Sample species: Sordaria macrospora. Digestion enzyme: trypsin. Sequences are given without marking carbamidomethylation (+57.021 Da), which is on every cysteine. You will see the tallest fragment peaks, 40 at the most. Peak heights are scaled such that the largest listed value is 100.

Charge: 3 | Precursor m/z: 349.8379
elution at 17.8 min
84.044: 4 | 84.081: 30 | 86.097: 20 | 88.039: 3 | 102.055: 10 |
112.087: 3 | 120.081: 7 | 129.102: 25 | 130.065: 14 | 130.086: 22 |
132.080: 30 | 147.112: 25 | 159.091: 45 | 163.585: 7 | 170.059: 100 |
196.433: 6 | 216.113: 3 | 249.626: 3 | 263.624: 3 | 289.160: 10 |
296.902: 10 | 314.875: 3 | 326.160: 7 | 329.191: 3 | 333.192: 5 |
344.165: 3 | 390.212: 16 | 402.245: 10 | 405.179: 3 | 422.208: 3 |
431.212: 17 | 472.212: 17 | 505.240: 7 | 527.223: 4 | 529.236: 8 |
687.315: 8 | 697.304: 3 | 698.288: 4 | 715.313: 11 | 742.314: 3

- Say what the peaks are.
  y1 at 147.112, y2 at 333.192, y3 at 390.212, y4 at 505.240, y7^2 at 431.212, b6 at 715.313, y1-H2O at 129.102, y1-NH3 at 130.086, y7-H2O^2 at 422.208, b2-NH3 at 326.160, b2-NH3^2 at 163.585, b4-NH3^2 at 263.624, b6-H2O at 697.304, b6-NH3 at 698.288, a6 at 687.315, precursor-NH3^3 at 344.165, int(RAED) at 472.212, immonium E-H2O at 84.044, immonium K-NH3 at 84.081, immonium D at 88.039, immonium E at 102.055, immonium R-NH3 at 112.087, immonium W at 159.091

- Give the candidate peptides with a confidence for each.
  WRAEDGWK
Conf.: very strong, 99%

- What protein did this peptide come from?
  20beta-hydroxysteroid dehydrogenase (SMACR_07804, A0A8S8ZKZ8), residues 275 to 282.

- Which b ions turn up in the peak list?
  b6.

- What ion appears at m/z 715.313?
  Peak m/z 715.313 -> b6: the first 6 residues (WRAEDG), charge 1+.

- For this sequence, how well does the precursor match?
  Against the calculated m/z of 349.8384, the error is -1.4 ppm.